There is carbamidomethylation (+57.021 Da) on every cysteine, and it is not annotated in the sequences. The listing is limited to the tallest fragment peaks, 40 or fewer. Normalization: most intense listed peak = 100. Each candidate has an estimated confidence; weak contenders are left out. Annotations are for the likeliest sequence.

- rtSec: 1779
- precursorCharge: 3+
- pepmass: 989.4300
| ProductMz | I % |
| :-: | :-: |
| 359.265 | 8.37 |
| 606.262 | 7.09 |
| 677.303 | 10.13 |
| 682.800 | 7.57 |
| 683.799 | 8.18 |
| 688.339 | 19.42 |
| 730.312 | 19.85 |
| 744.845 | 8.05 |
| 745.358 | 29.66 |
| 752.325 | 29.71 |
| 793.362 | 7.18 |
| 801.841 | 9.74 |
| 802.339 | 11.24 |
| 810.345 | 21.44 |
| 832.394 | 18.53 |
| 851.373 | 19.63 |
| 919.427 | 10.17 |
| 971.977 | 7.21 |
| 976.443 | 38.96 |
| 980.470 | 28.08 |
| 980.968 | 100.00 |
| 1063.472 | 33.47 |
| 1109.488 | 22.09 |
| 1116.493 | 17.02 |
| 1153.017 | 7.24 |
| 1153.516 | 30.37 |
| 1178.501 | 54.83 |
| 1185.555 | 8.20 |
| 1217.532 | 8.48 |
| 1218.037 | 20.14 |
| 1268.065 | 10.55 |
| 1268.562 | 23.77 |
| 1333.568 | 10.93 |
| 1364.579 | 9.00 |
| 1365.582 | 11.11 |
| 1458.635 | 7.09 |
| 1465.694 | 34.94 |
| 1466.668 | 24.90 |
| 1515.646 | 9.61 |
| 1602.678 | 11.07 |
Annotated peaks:
682.800  y14 2+
688.339  y7
745.358  y8
801.841  b17 2+
802.339  b17 2+ M+1
832.394  y9
919.427  y10
976.443  y11
1063.472  y12
1109.488  y23 2+
1116.493  b11
1153.017  y24 2+
1178.501  y13
1217.532  y25 2+
1218.037  y25 2+ M+1
1268.065  y26 2+
1268.562  y26 2+ M+1
1364.579  y14
1365.582  y14 M+1
1458.635  b15
1515.646  b16
1602.678  b17
Sequence: GTGSETESPRNPSSAGSWN[Deamidated]SGSSGPGSTGNR
ID confidence: 0.99
Modified residues: deamidation on N19 | Formula: C116H180N40O52 | Precursor error: +0.4 ppm | Explained intensity: 50% | Bond coverage: 15 of 30 | Protein: Fibrinogen alpha chain (FGA, P02671) | Measured neutral mass: 2965.268 Da

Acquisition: organism=Homo sapiens. Experimental condition: material: saphenous vein tissue; clinical group: varicose vein; extract: 4 M guanidine hydrochloride extract. Fragmentation | HCD.